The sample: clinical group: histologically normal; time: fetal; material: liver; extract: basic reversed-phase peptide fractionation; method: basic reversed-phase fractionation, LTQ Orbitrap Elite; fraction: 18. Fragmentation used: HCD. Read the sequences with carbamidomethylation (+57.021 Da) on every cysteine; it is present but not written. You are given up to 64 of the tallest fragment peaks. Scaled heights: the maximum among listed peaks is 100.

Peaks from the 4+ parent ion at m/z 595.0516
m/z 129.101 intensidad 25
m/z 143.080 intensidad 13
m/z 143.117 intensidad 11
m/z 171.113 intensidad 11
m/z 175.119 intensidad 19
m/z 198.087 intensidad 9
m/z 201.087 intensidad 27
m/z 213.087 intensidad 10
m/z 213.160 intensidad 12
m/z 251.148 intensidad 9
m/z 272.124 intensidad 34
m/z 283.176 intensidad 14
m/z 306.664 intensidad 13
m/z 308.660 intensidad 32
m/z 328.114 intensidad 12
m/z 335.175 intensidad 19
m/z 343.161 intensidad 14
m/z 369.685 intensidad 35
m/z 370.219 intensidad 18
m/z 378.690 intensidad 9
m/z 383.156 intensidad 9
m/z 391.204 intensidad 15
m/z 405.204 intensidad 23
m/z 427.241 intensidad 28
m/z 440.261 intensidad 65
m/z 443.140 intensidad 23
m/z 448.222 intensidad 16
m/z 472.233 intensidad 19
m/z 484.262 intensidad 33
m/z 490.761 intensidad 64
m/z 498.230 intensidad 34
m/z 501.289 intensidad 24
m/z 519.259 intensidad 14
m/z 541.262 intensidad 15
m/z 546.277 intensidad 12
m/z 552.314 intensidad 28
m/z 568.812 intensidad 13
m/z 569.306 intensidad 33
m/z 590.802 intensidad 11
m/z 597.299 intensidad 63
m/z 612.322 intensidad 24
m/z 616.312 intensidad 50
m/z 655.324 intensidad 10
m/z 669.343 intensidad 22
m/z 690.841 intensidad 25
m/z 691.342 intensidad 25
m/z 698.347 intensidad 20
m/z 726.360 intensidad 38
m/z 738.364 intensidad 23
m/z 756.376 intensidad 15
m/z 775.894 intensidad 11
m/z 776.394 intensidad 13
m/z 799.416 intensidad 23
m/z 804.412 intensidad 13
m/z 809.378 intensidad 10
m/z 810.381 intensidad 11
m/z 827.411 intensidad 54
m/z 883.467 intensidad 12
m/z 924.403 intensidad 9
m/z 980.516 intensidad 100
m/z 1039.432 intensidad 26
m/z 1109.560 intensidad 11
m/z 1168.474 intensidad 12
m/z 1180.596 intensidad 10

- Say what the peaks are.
  175.119 → y1 +R
440.261 → y4 +PPA
569.306 → y5 +E
698.347 → y6 +E
883.467 → y8 +GK
980.516 → y9 +P
490.761 → y9^2
1109.560 → y10 +E
1180.596 → y11 +A
590.802 → y11^2
655.324 → y12^2 +E
690.841 → y13^2 +A
726.360 → y14^2 +A
775.894 → y15^2 +V
370.219 → b4
427.241 → b5 +G
484.262 → b6 +G
612.322 → b7 +Q
306.664 → b7^2
669.343 → b8 +G
335.175 → b8^2
756.376 → b9 +S
378.690 → b9^2
827.411 → b10 +A
546.277 → y10-H2O^2
738.364 → b9-H2O
369.685 → b9-H2O^2
810.381 → b10-NH3
405.204 → b10-H2O^2
799.416 → a10
143.080 → internal-AA
143.117 → internal-AV-CO
171.113 → internal-AV
201.087 → internal-AE
272.124 → internal-AAE
283.176 → internal-PGK
343.161 → internal-AAEA
541.262 → internal-PGKEE
691.342 → y13^2 isotope
776.394 → y15^2 isotope

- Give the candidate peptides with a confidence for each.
  1. RAAAGGQGSAVAAEAEPGKEEPPAR 99%

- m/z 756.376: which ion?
  The signal at m/z 756.376 is annotated b9: the first 9 residues (RAAAGGQGS), charge 1+.

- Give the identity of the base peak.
  The ion at m/z 980.516 is y9, corresponding to the last 9 residues (PGKEEPPAR), charge 1+.